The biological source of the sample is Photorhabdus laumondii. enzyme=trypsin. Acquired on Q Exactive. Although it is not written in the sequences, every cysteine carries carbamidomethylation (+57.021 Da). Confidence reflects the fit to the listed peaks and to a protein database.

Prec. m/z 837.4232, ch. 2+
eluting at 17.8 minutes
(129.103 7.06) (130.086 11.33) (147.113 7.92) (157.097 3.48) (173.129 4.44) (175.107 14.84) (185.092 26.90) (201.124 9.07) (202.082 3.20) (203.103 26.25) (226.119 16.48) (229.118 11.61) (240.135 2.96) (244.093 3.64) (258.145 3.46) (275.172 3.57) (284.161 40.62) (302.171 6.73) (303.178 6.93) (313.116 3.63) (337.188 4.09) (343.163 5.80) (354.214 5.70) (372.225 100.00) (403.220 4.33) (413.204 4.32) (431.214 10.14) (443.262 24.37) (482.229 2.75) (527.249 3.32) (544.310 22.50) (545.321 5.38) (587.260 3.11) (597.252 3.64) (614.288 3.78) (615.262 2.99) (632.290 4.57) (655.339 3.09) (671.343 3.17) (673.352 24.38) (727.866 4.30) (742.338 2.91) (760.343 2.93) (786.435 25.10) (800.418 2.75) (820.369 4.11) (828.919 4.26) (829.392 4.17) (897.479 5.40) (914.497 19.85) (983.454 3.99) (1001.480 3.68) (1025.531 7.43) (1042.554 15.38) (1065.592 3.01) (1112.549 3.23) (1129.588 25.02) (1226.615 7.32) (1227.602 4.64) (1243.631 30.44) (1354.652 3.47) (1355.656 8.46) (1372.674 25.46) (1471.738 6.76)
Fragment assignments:
m/z 129.103: y1-18
m/z 130.086: y1-17
m/z 147.113: y1
m/z 173.129: internal TV-28
m/z 175.107: a2
m/z 185.092: b2-18
m/z 201.124: internal TV
m/z 202.082: internal NS
m/z 203.103: b2
m/z 226.119: internal PQ
m/z 229.118: internal VE
m/z 244.093: internal EN
m/z 258.145: y2-17
m/z 275.172: y2
m/z 284.161: b3-18
m/z 302.171: b3
m/z 343.163: internal VEN
m/z 354.214: y3-18
m/z 372.225: y3
m/z 403.220: a4
m/z 413.204: b4-18
m/z 431.214: b4
m/z 443.262: y4
m/z 527.249: b5-18
m/z 544.310: y5
m/z 545.321: y5 13C
m/z 615.262: b6-17
m/z 632.290: b6
m/z 655.339: y6-18
m/z 673.352: y6
m/z 727.866: y13-17^2
m/z 742.338: b7-18
m/z 760.343: b7
m/z 786.435: y7
m/z 914.497: y8
m/z 1025.531: y9-17
m/z 1042.554: y9
m/z 1129.588: y10
m/z 1243.631: y11
m/z 1354.652: y12-18
m/z 1355.656: y12-17
m/z 1372.674: y12
m/z 1471.738: y13
Top hit: TTVENSQQLETAPQK, probability 99%
Modifications: none
Error: +3.0 ppm
Matched intensity: 88%
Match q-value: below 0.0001
Protein: Uroporphyrinogen-III C-methyltransferase (hemX, A0A6L9JIF1)
Organism: Photorhabdus laumondii
Measured neutral mass: 1672.832 Da